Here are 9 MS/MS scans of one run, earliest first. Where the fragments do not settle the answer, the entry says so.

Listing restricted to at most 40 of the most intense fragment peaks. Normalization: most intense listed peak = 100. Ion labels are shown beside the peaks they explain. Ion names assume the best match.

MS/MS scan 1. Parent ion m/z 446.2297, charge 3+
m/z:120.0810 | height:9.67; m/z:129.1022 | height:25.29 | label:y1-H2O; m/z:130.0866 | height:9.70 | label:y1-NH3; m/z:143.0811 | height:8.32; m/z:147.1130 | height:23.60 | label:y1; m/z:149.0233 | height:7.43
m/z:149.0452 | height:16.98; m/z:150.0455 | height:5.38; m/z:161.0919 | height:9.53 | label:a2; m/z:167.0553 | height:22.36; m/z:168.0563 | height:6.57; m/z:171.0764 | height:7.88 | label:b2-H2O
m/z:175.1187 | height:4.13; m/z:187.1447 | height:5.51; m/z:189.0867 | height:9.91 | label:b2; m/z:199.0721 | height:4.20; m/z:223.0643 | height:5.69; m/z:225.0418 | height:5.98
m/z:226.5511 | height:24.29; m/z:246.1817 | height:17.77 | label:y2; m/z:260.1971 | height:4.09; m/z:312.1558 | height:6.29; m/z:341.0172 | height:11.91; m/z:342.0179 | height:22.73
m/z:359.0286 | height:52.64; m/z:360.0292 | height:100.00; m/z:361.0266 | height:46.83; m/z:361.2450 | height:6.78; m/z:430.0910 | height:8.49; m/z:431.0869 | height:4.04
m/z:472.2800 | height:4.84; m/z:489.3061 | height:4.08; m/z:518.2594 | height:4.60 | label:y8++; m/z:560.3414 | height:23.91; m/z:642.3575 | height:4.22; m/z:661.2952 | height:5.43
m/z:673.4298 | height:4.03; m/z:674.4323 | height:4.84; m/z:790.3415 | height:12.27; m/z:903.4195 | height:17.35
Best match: STIEERYPDVK
Assignment confidence: 0.90

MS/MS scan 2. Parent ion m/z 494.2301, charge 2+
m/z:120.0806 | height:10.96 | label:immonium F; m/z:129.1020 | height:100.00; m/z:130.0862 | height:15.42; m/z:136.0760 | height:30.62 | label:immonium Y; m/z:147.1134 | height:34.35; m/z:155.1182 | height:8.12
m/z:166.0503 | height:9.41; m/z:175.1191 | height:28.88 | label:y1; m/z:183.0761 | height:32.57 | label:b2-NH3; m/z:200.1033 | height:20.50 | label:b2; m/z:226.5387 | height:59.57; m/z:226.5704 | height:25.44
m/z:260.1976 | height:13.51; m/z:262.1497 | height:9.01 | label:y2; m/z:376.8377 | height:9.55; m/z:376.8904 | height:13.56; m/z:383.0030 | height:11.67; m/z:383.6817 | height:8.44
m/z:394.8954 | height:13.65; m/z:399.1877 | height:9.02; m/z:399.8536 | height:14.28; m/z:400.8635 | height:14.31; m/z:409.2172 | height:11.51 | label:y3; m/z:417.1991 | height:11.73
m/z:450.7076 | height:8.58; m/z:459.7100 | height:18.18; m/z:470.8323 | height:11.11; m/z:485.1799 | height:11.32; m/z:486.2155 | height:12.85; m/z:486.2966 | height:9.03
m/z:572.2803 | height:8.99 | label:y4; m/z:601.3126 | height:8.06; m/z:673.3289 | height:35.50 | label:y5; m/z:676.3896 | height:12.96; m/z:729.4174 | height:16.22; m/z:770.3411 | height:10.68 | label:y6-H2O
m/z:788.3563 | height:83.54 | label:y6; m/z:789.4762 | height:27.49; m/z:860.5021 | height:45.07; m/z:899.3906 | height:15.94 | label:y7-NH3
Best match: AQDTYFSR
Assignment confidence: 0.99

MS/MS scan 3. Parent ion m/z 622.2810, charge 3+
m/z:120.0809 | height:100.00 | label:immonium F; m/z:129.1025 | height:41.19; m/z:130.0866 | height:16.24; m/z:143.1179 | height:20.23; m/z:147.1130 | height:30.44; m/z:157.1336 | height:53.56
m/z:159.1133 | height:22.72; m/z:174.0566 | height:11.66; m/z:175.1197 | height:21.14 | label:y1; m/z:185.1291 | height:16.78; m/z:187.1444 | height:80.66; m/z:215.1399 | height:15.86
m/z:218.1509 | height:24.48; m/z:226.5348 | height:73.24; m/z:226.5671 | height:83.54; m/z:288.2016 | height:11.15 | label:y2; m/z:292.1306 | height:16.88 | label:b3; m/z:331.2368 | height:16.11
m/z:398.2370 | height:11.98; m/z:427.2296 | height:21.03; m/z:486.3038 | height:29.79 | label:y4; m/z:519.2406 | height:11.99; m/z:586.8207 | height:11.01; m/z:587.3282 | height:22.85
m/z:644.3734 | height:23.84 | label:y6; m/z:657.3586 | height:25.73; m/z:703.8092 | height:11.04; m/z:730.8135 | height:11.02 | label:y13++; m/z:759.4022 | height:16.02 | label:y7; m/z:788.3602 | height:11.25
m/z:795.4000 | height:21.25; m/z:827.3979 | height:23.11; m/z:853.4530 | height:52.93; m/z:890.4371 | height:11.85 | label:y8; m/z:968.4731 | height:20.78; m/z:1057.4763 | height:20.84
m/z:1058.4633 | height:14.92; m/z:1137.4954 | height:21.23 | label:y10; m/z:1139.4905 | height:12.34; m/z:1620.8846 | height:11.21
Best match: SGFLGEHSC[Carbamidomethyl]MDGTPTLR
Assignment confidence: 0.99

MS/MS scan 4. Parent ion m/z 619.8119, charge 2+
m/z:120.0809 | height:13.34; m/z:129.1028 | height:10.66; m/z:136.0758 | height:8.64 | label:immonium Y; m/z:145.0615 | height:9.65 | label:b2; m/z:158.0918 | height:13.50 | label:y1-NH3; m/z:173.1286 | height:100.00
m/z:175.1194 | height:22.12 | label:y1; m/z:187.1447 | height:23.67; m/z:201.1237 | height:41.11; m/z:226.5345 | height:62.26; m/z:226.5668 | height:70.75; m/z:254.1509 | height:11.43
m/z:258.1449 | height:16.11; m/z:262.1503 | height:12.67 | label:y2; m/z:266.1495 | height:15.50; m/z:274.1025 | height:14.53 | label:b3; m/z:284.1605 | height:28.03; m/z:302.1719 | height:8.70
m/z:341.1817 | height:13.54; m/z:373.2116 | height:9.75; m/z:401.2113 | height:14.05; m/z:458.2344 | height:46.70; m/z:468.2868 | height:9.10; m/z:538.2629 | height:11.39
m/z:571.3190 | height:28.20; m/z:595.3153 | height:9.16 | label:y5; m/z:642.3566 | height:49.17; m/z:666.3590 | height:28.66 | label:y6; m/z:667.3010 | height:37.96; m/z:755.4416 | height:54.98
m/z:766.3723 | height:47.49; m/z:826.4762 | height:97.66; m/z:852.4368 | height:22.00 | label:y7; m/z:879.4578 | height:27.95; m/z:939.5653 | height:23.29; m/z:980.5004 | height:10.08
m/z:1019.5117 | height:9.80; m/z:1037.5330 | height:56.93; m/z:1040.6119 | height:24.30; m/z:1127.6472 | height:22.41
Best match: SGELWAYGISR
Assignment confidence: 0.90
Likely co-fragmented peptide: SLGTLVEFESR/2 at m/z 619.33, with 201.1237: b2, 258.1449: b3, 538.2629: y4, 667.3010: y5, 766.3723: y6, 879.4578: y7, 980.5004: y8, 1037.5330: y9

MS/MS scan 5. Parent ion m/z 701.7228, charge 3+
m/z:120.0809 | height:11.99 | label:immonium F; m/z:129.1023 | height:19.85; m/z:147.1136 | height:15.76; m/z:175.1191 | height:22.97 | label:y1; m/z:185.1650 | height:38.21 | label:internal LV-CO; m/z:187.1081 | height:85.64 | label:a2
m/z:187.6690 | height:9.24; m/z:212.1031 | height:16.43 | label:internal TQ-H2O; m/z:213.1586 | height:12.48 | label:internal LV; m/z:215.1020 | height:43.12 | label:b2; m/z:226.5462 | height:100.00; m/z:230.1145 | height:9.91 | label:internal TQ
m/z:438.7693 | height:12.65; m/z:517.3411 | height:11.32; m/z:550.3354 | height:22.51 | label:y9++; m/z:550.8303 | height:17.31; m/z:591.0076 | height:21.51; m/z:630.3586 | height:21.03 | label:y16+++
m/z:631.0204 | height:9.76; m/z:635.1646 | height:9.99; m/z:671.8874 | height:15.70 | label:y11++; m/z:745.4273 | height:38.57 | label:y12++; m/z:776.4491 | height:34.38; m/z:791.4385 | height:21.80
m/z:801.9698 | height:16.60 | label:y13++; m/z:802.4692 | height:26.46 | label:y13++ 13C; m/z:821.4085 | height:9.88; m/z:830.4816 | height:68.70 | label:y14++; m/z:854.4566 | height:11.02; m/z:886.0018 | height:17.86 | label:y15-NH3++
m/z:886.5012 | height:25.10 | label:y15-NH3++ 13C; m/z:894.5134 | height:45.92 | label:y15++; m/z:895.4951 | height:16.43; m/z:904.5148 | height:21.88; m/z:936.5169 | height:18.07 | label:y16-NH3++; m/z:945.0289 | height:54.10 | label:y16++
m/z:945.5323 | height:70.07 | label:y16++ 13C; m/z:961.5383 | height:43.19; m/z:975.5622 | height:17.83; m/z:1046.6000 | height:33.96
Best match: DVTQGIFKDISRNELVIR
Assignment confidence: 0.90

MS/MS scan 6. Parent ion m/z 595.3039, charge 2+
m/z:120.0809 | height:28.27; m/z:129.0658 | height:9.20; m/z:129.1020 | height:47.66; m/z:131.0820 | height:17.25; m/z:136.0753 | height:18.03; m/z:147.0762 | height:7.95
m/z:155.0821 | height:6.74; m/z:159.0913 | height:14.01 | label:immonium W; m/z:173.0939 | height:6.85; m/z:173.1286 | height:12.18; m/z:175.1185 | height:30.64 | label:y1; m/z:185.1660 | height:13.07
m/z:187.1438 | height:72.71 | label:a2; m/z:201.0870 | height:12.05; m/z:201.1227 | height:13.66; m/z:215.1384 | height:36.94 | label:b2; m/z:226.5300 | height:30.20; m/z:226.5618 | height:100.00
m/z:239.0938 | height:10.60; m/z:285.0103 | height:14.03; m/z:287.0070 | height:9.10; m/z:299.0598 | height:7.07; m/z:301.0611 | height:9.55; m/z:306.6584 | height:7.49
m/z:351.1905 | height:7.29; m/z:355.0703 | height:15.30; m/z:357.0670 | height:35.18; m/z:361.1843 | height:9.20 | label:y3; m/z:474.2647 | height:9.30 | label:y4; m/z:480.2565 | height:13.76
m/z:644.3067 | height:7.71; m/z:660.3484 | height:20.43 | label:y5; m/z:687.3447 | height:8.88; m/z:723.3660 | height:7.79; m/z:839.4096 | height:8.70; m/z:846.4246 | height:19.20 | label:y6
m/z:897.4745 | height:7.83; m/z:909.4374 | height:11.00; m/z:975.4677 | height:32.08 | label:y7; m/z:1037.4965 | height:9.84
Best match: TLEWWIADR
Assignment confidence: 0.99

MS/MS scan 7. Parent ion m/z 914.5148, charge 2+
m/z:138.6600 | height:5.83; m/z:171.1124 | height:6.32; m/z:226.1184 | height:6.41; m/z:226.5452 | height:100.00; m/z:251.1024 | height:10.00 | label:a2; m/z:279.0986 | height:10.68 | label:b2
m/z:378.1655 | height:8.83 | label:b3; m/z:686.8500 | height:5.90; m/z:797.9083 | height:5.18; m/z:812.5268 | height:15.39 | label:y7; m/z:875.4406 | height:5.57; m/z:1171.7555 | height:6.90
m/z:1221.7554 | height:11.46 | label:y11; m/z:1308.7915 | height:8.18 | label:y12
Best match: DYVAASPLAQPQLILTK
Assignment confidence: 0.80
Could also be: DYVAASPLAQPQLLLTK (prob. 0.10)

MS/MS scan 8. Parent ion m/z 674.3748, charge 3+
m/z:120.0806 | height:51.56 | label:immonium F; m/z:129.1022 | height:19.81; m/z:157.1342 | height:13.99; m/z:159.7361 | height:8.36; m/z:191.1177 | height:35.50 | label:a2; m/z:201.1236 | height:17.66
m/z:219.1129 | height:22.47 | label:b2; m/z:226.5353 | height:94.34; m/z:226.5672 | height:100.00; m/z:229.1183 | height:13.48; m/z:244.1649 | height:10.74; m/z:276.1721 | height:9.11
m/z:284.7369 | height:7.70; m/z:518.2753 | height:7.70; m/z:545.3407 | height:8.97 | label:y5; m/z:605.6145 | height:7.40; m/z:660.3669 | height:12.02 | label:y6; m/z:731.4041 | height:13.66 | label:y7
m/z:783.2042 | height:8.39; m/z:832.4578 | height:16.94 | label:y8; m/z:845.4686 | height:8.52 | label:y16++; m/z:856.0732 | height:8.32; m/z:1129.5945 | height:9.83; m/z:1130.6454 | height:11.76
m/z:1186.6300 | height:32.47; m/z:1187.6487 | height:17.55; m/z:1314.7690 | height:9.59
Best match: AFLDLFKGPTVTADTVIGR
Assignment confidence: 0.90

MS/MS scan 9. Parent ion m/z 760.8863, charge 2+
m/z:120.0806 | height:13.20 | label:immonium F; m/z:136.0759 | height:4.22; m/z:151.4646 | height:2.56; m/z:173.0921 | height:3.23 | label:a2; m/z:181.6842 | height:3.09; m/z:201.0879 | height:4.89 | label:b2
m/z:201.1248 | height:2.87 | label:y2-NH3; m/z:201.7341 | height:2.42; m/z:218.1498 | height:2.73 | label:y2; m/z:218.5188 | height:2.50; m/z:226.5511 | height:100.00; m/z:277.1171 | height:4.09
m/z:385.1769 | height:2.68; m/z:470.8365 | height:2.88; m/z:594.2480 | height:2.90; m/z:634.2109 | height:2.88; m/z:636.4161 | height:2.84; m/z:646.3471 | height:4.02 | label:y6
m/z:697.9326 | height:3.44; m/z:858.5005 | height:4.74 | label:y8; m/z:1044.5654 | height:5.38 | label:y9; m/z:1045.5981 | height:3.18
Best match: EAFEWVLGEIEAK
Assignment confidence: 0.90

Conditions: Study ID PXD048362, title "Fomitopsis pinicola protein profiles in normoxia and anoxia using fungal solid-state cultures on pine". The material is from Fomitopsis pinicola. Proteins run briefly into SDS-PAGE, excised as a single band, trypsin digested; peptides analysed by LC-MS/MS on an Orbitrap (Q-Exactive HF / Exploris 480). Proteolysis: trypsin. Acquisition instrument: Orbitrap Exploris 480.